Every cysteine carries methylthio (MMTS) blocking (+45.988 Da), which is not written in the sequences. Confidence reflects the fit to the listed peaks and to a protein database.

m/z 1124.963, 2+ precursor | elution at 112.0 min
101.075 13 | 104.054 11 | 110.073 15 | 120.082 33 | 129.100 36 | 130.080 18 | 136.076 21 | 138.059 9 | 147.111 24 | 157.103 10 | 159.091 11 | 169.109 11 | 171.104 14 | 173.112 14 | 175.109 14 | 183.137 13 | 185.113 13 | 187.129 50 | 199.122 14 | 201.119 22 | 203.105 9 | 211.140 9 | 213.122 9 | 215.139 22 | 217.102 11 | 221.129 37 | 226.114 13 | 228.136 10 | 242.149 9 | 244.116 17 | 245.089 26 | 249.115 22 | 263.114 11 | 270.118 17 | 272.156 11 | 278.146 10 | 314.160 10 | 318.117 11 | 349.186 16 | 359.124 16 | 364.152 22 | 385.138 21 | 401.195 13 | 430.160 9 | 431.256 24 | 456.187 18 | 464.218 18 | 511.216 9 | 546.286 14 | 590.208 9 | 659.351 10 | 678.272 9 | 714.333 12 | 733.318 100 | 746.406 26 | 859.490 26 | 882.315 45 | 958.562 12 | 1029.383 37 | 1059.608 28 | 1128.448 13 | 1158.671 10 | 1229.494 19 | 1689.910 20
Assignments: immonium M = 104.054, immonium F = 120.082, y(1)+ = 147.111, a(2)+ = 221.129, GGL internal = 228.136, y(3)+ = 349.186, b(3)+ = 364.152, PGDD internal = 385.138, y(4)+ = 464.218, b(5)-NH3+ = 590.208, b(6)+ = 678.272, y(7)+ = 733.318, y(8)+ = 882.315, y(9)+ = 1029.383, y(10)+ = 1128.448, y(11)+ = 1229.494
Putative peptide: TFDENADGGLTVFCPGDDAMK [high, 99%]
Modifications: only the fixed ones
Intensity explained: 36%
Protein: FAS1 domain-containing protein (KY290_004602, A0ABQ7WC80)
Residues: 216-236
Species: Solanum tuberosum

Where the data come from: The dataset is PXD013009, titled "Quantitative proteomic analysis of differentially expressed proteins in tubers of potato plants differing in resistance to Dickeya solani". The analysed material came from Solanum tuberosum. Sample details: material: tuber tissue. Peptides were produced with trypsin as the protease. The measurements were made on Q Exactive.